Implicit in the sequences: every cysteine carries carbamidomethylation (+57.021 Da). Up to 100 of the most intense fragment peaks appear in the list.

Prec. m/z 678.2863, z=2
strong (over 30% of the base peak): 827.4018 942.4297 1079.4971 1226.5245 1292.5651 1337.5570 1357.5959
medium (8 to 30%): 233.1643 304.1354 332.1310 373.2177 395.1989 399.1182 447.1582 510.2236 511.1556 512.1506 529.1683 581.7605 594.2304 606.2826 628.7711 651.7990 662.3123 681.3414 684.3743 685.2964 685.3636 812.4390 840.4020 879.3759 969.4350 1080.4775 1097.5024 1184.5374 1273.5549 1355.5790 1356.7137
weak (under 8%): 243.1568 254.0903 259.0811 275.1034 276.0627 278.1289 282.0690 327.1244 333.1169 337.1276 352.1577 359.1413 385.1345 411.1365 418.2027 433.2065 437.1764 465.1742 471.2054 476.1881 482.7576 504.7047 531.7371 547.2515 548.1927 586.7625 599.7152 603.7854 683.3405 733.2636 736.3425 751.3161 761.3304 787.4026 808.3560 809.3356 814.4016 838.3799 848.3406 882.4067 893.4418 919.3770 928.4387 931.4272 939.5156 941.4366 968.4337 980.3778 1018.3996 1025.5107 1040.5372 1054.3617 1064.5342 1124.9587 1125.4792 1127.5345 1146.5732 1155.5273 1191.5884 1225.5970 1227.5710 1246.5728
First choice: EM(+15.99)HDFGLDGYR
Confidence: 0.99
Mods: oxidation on M2; Molecular formula: C58H82N16O20S; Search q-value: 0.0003; Observed mass: 1354.558 Da
Ion assignments:
y3: 395.1989
int DFGL: 433.2065
b4-CH4SO: 465.1742
y4: 510.2236
b4-H2O: 511.1556
b4: 529.1683
y9-NH3^2: 531.7371
y5-NH3: 606.2826
b6: 733.2636
y7: 827.4018
y8: 942.4297
b9: 1018.3996
y9: 1079.4971
y10: 1226.5245

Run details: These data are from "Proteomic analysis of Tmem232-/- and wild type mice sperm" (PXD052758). The origin of the sample is Mus musculus. The sample: material: sperm from caudal epididymis; time: 8 weeks old; multiplexed genotypes: Tmem232 knockout and wild type. Enzyme used for proteolysis: trypsin. The instrument in this experiment was timsTOF Pro. Multiply charged fragments may be listed at their singly charged m/z, since the data were charge-deconvoluted.